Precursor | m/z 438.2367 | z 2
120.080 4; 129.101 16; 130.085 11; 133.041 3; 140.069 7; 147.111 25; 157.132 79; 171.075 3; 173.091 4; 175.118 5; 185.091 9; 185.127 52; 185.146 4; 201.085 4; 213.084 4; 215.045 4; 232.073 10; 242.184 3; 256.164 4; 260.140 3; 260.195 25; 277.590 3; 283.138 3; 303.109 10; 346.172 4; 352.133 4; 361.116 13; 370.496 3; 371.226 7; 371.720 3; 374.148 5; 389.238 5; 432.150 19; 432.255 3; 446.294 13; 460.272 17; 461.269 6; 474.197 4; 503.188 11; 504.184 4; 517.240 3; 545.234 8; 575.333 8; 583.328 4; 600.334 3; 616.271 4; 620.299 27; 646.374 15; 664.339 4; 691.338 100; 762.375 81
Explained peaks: 147.11 = y1, 260.20 = y2, 389.24 = y3, 460.27 = y4, 620.30 = y5, 691.34 = y6, 346.17 = y6²⁺, 185.13 = b2, 256.16 = b3, 616.27 = b6, 129.10 = y1-H2O, 130.09 = y1-NH3, 242.18 = y2-H2O, 371.23 = y3-H2O, 157.13 = a2, 173.09 = AE-CO internal, 201.09 = AE internal, 232.07 = AC(+57.02) internal, 303.11 = AC(+57.02)A internal, 361.12 = C(+57.02)AE internal, 432.15 = AC(+57.02)AE internal, 474.20 = C(+57.02)AEL internal, 133.04 = immonium C(cam)
Hits:
#1 ALAC(+57.02)AELK	high
Calculated monoisotopic mass: 874.4582 Da | Share of listed intensity explained: 66% | Cleavages seen: 6 of 7 | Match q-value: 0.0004

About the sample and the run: Enzymatic digestion was performed using trypsin. Fragmentation by HCD; spectra measured on Orbitrap Exploris 480.